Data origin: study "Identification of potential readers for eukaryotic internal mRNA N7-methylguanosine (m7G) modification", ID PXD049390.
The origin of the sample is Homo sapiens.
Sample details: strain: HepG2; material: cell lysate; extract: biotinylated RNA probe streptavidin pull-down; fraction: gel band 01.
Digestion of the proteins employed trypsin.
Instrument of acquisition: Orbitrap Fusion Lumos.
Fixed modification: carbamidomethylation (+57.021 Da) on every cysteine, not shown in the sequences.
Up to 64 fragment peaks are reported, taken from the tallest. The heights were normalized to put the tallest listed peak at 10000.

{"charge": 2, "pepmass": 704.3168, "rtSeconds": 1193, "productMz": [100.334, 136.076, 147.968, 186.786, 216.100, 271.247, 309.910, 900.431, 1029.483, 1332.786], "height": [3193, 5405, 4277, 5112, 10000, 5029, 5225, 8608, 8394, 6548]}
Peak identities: 136.076 is immonium Y; 216.100 is b2; 900.431 is y7; 1029.483 is y8
Proposed sequence: TNYEGPYYICK (90%)
PTMs: only the fixed ones | Precursor mass error: +1.0 ppm | Bonds covered: 3 of 10 | Protein: Zinc finger CCCH domain-containing protein 7A (ZC3H7A, Q8IWR0) | Taxon: Homo sapiens | Order not shown by the fragments: T1-N2, G5-K11